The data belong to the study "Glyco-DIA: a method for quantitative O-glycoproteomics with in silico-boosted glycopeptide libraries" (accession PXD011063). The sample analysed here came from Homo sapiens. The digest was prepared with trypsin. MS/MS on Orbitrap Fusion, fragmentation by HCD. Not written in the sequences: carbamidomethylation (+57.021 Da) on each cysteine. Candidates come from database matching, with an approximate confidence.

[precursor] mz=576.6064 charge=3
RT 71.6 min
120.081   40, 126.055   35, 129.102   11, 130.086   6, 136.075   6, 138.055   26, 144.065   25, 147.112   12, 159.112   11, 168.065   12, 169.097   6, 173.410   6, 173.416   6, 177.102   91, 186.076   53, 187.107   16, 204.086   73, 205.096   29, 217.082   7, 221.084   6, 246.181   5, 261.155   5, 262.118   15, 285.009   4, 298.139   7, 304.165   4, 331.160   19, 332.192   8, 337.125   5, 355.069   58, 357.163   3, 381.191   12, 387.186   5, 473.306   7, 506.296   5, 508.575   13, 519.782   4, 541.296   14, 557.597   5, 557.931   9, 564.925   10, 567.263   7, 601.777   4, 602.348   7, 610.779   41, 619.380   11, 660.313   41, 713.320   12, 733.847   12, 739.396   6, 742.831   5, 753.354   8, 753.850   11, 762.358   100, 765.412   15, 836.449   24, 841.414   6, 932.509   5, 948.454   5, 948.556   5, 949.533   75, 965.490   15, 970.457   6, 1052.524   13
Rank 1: GFGFVSYEKHEDANK (0.99)
Modifications: none
Elemental formula: C78H110N20O25
Precursor mass error: +1.3 ppm
Bonds covered: 12 of 14
From protein: Polyadenylate-binding protein 4 (PABPC4, Q13310)
Organism: Homo sapiens
Observed mass: 1726.797 Da
Residues whose order the peaks leave open: H10-D12
Peak annotations:
147.112 y1
261.155 y2
332.192 y3
713.320 y6
357.163 y6++
841.414 y7
970.457 y8
567.263 y9++
610.779 y10++
660.313 y11++
733.847 y12++
762.358 y13++
508.575 y13+++
557.597 y14+++
205.096 b2
262.118 b3
129.102 y1-H2O
130.086 y1-NH3
601.777 y10-H2O++
753.354 y13-H2O++
753.850 y13-NH3++
177.102 a2
304.165 int(GFV)
120.081 imm. F
136.075 imm. Y
557.931 y14+++ M+1
Looks chimeric with: VSEAYENLVK [z=2] - b2 187.107, y2 246.181, b4 387.186, y4 473.306, y5 602.348, y6 765.412, y7 836.449, y8 965.490, y9 1052.524